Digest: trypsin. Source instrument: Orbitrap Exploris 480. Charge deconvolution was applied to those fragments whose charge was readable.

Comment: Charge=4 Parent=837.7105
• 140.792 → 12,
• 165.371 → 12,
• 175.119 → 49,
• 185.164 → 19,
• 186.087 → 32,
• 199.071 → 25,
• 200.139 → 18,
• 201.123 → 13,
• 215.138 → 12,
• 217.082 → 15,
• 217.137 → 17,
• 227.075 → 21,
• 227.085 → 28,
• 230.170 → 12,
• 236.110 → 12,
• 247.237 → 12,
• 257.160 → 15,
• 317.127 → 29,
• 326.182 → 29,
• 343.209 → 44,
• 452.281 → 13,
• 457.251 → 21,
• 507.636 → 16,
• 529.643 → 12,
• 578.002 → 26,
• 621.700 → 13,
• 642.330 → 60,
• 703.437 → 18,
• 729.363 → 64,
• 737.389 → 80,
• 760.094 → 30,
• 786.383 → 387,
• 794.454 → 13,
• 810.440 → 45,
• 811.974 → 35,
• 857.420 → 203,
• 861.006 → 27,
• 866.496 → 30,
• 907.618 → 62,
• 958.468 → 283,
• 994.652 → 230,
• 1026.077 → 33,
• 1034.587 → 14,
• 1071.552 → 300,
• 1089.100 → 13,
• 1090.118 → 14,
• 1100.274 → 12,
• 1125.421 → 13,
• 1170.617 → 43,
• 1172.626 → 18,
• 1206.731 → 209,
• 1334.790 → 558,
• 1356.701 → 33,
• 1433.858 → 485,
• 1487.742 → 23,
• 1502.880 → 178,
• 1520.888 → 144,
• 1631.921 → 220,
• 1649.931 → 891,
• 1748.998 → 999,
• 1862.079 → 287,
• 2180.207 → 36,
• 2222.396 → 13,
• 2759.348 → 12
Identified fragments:
- y1, 175.119
- y3, 343.209
- y4, 457.251
- y6, 642.330
- y7, 729.363
- y8, 786.383
- y9, 857.420
- y10, 958.468
- y11, 1071.552
- y12, 1170.617
- b3, 907.618
- b6, 1206.731
- b7, 1334.790
- b8, 1433.858
- b9, 1520.888
- b10, 1649.931
- b11, 1748.998
- b12, 1862.079
- y3-17, 326.182
- b9-18, 1502.880
- b10-18, 1631.921
- b11-17^2, 866.496
- int. GQ, 186.087
- int. SE-18, 199.071
- int. LT, 215.138
- int. SE, 217.082
- int. MGQ, 317.127
Top hit: (+304.21)-AK(+304.21)VAP(+15.99)DQVSEVIMGQVLTAGSGQNPAR
How sure: 0.99
Alternative assignments: none
Molecular formula: C131[13C]14H245N37[15N]4O46S
Theoretical neutral mass: 3346.8164 Da
Precursor error: -1.1 ppm
Bonds covered: 18 of 26
Order not fixed by the main ion series: A1-V3, A4-D6, M13-Q15, G22-Q23, P25-A26